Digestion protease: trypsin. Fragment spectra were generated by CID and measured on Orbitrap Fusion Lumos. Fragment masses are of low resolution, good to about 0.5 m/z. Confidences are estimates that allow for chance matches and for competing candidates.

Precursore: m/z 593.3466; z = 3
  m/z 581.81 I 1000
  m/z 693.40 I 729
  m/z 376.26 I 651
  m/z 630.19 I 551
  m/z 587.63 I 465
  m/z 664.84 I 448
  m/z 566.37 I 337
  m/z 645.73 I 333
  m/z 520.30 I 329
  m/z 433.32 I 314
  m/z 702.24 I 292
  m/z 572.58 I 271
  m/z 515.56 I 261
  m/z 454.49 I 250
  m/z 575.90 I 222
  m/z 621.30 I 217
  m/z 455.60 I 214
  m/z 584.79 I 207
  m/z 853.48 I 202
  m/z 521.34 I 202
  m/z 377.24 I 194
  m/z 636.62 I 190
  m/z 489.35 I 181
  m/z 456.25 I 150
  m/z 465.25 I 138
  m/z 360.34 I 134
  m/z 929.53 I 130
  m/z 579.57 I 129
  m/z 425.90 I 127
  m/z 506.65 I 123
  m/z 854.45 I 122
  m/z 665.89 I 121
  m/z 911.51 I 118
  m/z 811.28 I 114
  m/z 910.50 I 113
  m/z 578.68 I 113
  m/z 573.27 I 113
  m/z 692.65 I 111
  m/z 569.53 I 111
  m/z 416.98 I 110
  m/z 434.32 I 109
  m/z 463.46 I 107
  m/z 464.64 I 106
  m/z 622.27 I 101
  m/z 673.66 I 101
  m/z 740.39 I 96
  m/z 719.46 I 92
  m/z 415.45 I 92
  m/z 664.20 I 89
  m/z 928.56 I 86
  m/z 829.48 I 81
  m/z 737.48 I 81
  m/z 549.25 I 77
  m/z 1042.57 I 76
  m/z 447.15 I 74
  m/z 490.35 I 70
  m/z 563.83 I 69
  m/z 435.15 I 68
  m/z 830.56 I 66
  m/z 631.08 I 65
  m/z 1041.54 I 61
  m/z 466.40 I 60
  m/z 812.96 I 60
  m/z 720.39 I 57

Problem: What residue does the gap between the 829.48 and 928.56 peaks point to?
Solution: With a residue mass of 99.07, valine (V) matches the gap of 99.08.

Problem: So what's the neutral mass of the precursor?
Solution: That works out to 1777.018 Da: (m/z − 1.00728) × 3.

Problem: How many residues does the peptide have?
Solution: Peptide length = 12 residues.

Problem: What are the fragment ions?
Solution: 376.26 y1+; 630.19 b9++; 587.63 precursor-H2O+++; 520.30 y3+; 433.32 y2+; 515.56 b7++; 621.30 y4+; 377.24 y1+ M+1; 579.57 b8++ or y9-H2O++; 425.90 y6++; 434.32 y2+ M+1; 622.27 y4+ M+1; 673.66 b10++; 928.56 b6+; 829.48 b5+

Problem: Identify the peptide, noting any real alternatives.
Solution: [TMT6plex]-VNC[Carbamidomethyl]LLVTQTSGK[TMT6plex]
Probability: 99%
Next best: none close

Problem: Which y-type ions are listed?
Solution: y1, y2, y3, y4 and y6.